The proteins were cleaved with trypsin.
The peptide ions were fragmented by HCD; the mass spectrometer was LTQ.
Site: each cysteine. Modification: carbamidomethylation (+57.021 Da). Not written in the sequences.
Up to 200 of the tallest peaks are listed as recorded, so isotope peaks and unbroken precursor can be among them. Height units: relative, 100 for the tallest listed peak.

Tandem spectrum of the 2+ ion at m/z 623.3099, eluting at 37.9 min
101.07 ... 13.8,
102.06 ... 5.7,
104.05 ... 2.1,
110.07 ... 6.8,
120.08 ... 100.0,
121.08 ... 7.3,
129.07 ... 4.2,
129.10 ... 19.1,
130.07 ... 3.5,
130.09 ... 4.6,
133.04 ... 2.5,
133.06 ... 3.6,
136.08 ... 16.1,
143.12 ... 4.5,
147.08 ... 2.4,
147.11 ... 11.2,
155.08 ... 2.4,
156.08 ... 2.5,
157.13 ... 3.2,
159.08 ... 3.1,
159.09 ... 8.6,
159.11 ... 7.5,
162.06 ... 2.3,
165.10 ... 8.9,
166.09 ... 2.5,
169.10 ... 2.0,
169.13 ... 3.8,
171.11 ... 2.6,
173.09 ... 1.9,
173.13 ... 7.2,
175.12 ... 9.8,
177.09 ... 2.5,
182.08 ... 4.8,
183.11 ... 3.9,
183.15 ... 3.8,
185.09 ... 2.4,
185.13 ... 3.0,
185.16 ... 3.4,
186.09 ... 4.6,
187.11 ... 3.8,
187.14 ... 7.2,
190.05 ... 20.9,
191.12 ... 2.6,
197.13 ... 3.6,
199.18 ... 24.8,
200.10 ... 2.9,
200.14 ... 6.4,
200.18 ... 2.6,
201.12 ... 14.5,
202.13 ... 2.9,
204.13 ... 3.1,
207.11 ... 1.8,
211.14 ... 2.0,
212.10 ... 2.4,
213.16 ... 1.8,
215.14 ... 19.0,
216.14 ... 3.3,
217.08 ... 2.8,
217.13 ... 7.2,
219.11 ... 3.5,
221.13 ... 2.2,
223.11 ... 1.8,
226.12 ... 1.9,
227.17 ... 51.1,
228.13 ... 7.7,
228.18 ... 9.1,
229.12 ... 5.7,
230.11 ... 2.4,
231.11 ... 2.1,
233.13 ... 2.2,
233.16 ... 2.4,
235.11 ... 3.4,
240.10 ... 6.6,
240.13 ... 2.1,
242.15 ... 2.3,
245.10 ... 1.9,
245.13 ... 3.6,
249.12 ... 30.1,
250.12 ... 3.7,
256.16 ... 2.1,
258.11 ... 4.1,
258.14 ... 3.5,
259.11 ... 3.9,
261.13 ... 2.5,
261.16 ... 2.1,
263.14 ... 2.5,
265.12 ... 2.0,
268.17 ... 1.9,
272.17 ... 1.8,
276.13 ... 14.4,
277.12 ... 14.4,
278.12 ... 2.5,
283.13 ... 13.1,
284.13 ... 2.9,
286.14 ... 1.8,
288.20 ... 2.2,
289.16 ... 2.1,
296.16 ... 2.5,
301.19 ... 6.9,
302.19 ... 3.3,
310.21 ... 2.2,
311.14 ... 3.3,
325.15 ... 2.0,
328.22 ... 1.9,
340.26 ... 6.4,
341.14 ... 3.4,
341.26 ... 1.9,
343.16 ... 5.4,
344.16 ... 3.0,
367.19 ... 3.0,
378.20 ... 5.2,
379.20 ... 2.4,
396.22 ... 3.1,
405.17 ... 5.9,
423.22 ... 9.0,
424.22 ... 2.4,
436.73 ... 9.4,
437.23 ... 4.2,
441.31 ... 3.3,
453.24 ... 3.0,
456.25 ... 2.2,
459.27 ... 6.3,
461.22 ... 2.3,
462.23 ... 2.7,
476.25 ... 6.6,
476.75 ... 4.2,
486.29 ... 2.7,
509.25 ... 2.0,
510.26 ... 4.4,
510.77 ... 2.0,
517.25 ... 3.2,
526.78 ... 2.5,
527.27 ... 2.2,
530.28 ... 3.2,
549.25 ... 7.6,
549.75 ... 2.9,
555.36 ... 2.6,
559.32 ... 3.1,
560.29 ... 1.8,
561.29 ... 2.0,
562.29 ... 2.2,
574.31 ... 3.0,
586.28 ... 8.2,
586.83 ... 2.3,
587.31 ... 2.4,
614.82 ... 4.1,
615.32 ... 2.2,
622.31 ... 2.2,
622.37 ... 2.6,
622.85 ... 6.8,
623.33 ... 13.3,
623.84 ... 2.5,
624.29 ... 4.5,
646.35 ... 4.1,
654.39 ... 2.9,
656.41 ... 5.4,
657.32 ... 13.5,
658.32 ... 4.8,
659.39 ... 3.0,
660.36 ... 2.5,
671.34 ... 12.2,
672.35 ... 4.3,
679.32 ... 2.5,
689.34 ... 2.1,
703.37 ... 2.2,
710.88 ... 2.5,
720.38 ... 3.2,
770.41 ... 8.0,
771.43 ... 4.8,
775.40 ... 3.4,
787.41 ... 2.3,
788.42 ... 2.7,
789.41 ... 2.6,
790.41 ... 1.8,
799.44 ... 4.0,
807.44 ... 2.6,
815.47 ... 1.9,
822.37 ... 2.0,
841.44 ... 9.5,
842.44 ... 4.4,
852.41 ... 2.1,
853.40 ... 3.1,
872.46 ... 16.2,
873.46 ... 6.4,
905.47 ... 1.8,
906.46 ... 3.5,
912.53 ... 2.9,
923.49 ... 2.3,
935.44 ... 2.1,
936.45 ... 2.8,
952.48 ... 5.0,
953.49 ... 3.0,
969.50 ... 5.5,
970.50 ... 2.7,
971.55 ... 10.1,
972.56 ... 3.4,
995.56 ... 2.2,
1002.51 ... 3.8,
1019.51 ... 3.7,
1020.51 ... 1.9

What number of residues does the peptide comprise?
Residues: 10.

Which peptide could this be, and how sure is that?
FEQAIAYFEK
Assignment confidence: 99%

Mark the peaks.
immonium Q = 101.07; immonium E = 102.06; immonium F = 120.08; immonium F M+1 = 121.08; y1-H2O = 129.10; y1-NH3 = 130.09; immonium Y = 136.08; y1 = 147.11; a2 = 249.12; a2 M+1 = 250.12; internal AIA = 256.16; y2-H2O = 258.14; b2-H2O = 259.11; b2 = 277.12; b2 M+1 = 278.12; b3 = 405.17; y3 = 423.22; y3 M+1 = 424.22; y8-H2O^2 = 476.25; y8-H2O^2 M+1 = 476.75; y4 = 586.28; y5 = 657.32; y5 M+1 = 658.32; y6 = 770.41; y7 = 841.44; y7 M+1 = 842.44; y8-NH3 = 952.48; y8 = 969.50; y8 M+1 = 970.50
Apparently also in the isolation window: DLNINIVCPGK (2+, m/z 621.83): y2 = 204.13; b2 = 229.12; y3 = 301.19; b3 = 343.16; y4 = 461.22; y7 = 787.41